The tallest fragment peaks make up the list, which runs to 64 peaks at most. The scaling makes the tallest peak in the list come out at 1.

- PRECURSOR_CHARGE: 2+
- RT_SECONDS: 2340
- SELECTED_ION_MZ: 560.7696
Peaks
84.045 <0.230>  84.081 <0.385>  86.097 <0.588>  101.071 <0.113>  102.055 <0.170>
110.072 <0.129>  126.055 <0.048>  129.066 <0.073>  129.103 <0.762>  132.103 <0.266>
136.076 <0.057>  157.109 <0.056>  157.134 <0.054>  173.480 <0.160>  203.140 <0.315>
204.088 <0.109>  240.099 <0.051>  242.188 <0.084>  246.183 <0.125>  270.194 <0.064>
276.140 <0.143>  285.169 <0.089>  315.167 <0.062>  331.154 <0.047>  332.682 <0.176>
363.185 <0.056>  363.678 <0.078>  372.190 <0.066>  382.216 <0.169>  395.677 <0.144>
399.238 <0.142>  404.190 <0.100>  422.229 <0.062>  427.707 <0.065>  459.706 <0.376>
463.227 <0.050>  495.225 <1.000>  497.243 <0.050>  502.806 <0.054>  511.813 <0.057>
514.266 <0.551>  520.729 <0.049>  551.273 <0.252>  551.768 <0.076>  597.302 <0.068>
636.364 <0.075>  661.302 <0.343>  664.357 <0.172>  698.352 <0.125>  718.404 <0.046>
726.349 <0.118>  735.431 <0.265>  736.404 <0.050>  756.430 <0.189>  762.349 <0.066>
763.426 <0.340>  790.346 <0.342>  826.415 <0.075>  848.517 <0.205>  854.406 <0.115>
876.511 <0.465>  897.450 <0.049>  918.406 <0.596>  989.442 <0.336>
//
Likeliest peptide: RLEDM[Oxidation]EQAL [99%]
Modifications: oxidation on M5; Precursor mass error: +1.4 ppm; Explained intensity: 52%; Bonds covered: 7 of 8; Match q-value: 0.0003; Protein match: Plasma protease C1 inhibitor (SERPING1, P05155); Location: 366-374; Protein's organism: Homo sapiens; Residues whose order the peaks leave open: R1-L2
Explained peaks:
immonium E-18 84.045
immonium L/I 86.097
immonium Q 101.071
immonium E 102.055
y1 132.103
y2 203.140
b2 270.194
b5^2+ 331.154
b6^2+ 395.677
b3 399.238
b7^2+ 459.706
b8^2+ 495.225
b4-17 497.243
b4 514.266
precursor-18^2+ 551.768
b5-64 597.302
b5 661.302
b6-64 726.349
a6 762.349
b6 790.346
b7-64 854.406
b7 918.406
b8 989.442
Further peaks fit a co-eluting peptide: RQHEIVLKV, 2+, precursor 561.34. Ions: y2 246.183, b2 285.169, b3 422.229, b4 551.273, b5 664.357, b6 763.426, b7 876.511

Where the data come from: Organism: Homo sapiens. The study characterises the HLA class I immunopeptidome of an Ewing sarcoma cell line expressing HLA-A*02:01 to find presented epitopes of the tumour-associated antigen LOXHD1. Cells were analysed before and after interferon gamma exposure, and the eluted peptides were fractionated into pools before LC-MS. Sample details: run type: fraction series; strain: SK-N-MC expressing HLA-A*02:01; material: cells; health: Ewing sarcoma; treatment: interferon gamma; dose: 100 IU/mL; time: 24 h; extract: HLA class I peptides (bb7.2 immunoprecipitation); fraction: 9. Was there a digestion step? No, the peptides were measured without protease treatment. MS instrument: Orbitrap Fusion | fragmentation: HCD.